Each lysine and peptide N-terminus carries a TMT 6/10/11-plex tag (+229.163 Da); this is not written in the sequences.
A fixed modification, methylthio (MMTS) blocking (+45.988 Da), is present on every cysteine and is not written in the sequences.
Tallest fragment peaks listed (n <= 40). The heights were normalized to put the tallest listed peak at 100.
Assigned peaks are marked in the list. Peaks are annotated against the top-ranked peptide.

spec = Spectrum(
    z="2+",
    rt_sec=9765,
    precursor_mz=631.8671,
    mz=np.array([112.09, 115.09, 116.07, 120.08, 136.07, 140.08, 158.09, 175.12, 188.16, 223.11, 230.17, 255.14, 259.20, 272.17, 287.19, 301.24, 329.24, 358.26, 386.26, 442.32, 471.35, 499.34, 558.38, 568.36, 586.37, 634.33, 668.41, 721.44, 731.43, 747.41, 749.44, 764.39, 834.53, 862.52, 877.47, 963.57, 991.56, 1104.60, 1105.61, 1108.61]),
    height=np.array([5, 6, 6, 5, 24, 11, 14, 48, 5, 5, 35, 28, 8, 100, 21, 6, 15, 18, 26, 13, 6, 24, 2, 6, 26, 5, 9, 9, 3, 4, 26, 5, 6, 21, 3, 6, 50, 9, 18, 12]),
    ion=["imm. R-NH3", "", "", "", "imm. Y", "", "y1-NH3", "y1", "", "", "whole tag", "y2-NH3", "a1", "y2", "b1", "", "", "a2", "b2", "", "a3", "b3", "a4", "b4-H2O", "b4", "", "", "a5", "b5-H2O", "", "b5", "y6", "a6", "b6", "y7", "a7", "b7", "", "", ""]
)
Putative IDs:
1. GVLSYLEPR (very high)
Chemical formula: C55[13C]4H96N13[15N]O16
Monoisotopic mass: 1261.7233 Da
Intensity explained: 80%
Cleavages seen: 8 of 8
Neutral mass: 1261.720 Da
Order taken from the database: none

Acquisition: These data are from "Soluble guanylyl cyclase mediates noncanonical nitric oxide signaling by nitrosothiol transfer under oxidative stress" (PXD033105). Species in the dataset: Mus musculus and Rattus norvegicus. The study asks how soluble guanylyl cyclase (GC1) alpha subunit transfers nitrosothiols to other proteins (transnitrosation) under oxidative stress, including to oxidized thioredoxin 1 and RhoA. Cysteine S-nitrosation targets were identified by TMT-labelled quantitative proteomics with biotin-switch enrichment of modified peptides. The proteins had been digested by trypsin. MS/MS acquired on Q Exactive HF.